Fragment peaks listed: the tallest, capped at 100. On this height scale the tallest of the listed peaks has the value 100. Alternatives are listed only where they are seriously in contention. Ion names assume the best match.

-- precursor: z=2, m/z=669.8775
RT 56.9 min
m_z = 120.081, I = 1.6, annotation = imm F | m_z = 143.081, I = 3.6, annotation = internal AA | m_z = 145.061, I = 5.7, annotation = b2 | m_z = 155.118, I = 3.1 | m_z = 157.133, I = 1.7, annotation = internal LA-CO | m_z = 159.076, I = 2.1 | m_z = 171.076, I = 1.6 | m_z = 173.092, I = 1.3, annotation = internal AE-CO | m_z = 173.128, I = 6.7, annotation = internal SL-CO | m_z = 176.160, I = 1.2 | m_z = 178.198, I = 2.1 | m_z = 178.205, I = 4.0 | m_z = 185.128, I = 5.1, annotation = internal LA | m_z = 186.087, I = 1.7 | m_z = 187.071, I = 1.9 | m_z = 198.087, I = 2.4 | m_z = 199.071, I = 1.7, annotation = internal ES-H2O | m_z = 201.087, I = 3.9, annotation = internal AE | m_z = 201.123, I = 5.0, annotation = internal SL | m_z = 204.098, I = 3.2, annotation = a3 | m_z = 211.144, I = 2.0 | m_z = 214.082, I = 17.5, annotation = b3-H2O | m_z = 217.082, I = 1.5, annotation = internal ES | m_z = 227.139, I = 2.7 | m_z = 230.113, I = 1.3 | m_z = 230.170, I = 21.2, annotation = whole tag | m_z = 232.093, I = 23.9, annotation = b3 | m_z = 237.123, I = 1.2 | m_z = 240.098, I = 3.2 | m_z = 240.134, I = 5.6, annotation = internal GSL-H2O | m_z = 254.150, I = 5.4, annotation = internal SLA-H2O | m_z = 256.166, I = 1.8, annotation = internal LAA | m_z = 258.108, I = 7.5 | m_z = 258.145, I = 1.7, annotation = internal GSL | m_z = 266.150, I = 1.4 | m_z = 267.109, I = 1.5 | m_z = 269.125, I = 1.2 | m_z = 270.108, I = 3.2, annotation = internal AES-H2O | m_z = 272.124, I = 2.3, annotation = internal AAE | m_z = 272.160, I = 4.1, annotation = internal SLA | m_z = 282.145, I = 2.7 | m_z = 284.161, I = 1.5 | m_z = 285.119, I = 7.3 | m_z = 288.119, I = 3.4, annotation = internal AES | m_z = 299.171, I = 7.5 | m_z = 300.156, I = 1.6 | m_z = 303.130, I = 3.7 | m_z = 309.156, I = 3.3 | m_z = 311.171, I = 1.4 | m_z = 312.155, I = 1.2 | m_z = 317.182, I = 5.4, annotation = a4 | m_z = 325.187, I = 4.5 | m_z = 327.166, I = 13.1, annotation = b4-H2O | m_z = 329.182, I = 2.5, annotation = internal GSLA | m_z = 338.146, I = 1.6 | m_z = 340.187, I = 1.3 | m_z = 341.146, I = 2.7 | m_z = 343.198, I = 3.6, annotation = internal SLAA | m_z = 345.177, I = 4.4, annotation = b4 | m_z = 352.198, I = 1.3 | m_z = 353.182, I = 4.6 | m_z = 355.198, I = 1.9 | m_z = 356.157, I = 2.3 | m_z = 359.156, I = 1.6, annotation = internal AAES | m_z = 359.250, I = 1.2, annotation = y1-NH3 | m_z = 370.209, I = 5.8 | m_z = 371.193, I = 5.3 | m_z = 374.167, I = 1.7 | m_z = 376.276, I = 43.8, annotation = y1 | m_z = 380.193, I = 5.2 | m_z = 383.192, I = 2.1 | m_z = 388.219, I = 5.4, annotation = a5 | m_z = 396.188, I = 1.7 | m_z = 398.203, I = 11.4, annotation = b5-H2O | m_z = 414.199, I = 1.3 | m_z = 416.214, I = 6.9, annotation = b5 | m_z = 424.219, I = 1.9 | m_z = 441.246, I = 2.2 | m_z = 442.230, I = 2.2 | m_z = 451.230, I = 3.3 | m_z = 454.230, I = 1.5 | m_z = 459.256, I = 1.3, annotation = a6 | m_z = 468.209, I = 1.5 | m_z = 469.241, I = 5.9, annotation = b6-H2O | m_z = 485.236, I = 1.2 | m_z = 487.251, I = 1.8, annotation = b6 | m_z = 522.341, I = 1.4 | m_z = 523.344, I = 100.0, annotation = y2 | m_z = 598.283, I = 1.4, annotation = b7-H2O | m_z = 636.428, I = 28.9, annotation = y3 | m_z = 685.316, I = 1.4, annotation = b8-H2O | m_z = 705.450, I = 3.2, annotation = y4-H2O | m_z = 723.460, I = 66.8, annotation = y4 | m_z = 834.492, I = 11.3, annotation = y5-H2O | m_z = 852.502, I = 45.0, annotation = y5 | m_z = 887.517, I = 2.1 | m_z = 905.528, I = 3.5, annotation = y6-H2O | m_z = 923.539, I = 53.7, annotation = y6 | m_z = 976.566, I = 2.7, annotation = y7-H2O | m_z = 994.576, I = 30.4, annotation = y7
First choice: SGSLAAESIFK[TMT6plex]
Certainty: high, 99%
Mods: a TMT 6/10/11-plex tag on K11
Calculated monoisotopic mass: 1337.7394 Da
Share of listed intensity explained: 82%
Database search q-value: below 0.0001
Organism: Mus musculus
Measured neutral mass: 1337.740 Da
Order not shown by the fragments: S1-G2

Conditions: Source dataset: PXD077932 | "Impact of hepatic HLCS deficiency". Biological source: Mus musculus. Recorded for this sample: run type: fraction series; material: liver; genotype: Hlcs floxed; time: 24 h fasted; tmt mix: eGFP-injected control and iCre-injected Hlcs liver knockout; fraction: 14. Digest: trypsin. The spectra come from Orbitrap Fusion Lumos, and fragmentation was by HCD.